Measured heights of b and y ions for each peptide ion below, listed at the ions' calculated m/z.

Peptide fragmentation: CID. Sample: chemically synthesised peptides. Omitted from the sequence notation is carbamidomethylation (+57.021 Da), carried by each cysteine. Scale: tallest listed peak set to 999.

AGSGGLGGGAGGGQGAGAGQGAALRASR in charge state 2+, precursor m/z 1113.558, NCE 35
330.141 67 b5
333.188 133 y3
443.225 67 b6
489.289 166 y4
500.246 67 b7
557.268 133 b8
602.373 67 y5
614.289 166 b9
621.837 166 y14^2
673.410 133 y6
685.326 333 b10
685.866 100 y15^2
714.377 166 y16^2
742.348 599 b11
744.448 100 y7
771.398 766 y18^2
799.369 100 b12
801.469 233 y8
806.917 599 y19^2
835.427 633 y20^2
856.391 266 b13
863.938 833 y21^2
892.449 833 y22^2
929.528 100 y9
947.467 100 b25^2
948.991 533 y23^2
977.502 533 y24^2
982.986 266 b26^2
984.449 366 b14
986.549 333 y10
1006.012 833 y25^2
1026.502 133 b27^2
1041.471 699 b15
1049.528 999 y26^2
1057.586 300 y11
1078.039 866 y27^2
1169.529 566 b17
1185.645 166 y13
1240.567 300 b18
1242.666 533 y14
1297.588 100 b19
1370.725 67 y15
1425.646 333 b20
1427.746 133 y16
1482.668 433 b21
1484.768 133 y17
1541.789 67 y18
1553.705 233 b22
1612.826 33 y19
1737.826 67 b24
1893.927 266 b25
1964.964 100 b26

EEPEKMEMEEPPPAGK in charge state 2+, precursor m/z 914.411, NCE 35
372.224 50 y4
469.277 90 y5
566.330 619 y6
567.228 190 b9^2
613.283 20 b5
672.320 100 y12^2
695.372 80 y7
728.802 20 b12^2
744.323 40 b6
785.368 999 y14^2
824.415 60 y8
841.358 130 b15^2
849.889 150 y15^2
873.366 70 b7
955.455 130 y9
1004.406 250 b8
1084.498 140 y10
1133.449 70 b9
1215.538 200 y11
1262.492 270 b10
1343.633 40 y12
1359.544 20 b11
1456.597 10 b12
1569.729 10 y14
1624.687 10 b14

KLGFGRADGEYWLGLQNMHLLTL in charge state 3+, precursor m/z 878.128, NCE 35
346.234 12 y3
423.235 81 b8^2
516.267 46 b10^2
596.377 46 y5
597.799 70 b11^2
626.858 46 y11^2
659.399 23 b6
690.838 337 b12^2
719.897 81 y12^2
727.417 35 y6
730.436 23 b7
747.380 999 b13^2
775.891 232 b14^2
801.429 441 y13^2
832.433 395 b15^2
841.460 105 y7
845.463 58 b8
865.950 58 y14^2
896.462 163 b16^2
951.975 46 y16^2
953.484 174 b17^2
969.519 105 y8
1019.004 197 b18^2
1031.527 46 b10
1065.544 23 y18^2
1082.603 70 y9
1087.534 267 b19^2
1094.054 23 y19^2
1139.624 395 y10
1144.076 314 b20^2
1167.589 12 y20^2
1194.590 70 b11
1196.099 116 y21^2
1200.618 825 b21^2
1251.142 70 b22^2
1252.708 395 y11
1380.670 46 b12
1438.787 23 y12
1493.754 23 b13
1787.915 12 y15

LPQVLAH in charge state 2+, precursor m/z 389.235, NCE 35
156.077 100 y1
211.144 70 b2
227.114 40 y2
284.166 40 y5^2
332.692 999 y6^2
339.203 30 b3
340.198 360 y3
438.271 30 b4
439.266 80 y4
551.355 30 b5
567.325 140 y5
622.392 50 b6
664.378 60 y6

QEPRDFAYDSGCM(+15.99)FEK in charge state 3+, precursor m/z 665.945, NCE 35
212.116 54 y3^2
258.108 107 b2
276.155 54 y2
365.649 71 y5^2
387.182 36 b6^2
394.159 54 y6^2
422.701 54 b7^2
423.224 125 y3
437.675 196 y7^2
495.189 392 y8^2
504.233 178 b8^2
561.746 161 b9^2
570.259 107 y4
576.720 446 y9^2
605.262 268 b10^2
612.239 36 y10^2
626.289 89 b5
633.773 214 b11^2
685.773 36 y11^2
713.788 54 b12^2
730.290 250 y5
773.358 54 b6
787.311 589 y6
844.395 214 b7
860.840 71 b14^2
869.864 999 y14^2
874.343 606 y7
925.361 392 b15^2
934.385 36 y15^2
989.370 500 y8
1007.458 89 b8
1122.485 54 b9
1152.434 89 y9
1370.539 143 y11

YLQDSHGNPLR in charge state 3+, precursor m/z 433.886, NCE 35
250.153 40 y4^2
277.155 140 b2
347.193 20 y6^2
385.256 20 y3
390.709 110 y7^2
405.213 20 b3
448.223 130 y8^2
512.252 999 y9^2
520.240 40 b4
556.320 20 y5
568.794 190 y10^2

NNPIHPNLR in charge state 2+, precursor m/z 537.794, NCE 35
175.119 60 y1
229.093 80 b2
288.203 20 y2
318.682 170 y5^2
326.146 60 b3
375.224 20 y6^2
394.196 40 b7^2
402.246 30 y3
423.751 999 y7^2
439.230 70 b4
450.738 60 b8^2
480.772 230 y8^2
499.299 709 y4
576.289 180 b5
636.358 470 y5
673.342 40 b6
749.442 90 y6
787.385 10 b7
846.494 420 y7
900.469 40 b8

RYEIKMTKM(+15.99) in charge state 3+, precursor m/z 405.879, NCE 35
166.053 150 y1
225.111 20 b3^2
263.622 50 y4^2
294.148 100 y2
320.172 60 b2
327.669 170 y5^2
345.700 30 b5^2
384.211 999 y6^2
395.196 170 y3
411.221 20 b6^2
448.733 20 y7^2
449.214 909 b3
461.744 90 b7^2
526.236 989 y4
562.298 310 b4
654.331 50 y5
690.393 80 b5
821.434 10 b6
922.482 10 b7

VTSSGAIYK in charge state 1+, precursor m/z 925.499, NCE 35
288.155 20 b3
310.176 230 y2
375.187 20 b4
423.260 519 y3
432.209 60 b5
494.297 180 y4
503.246 430 b6
551.319 320 y5
616.330 599 b7
638.351 569 y6
725.383 999 y7
779.393 360 b8
826.430 200 y8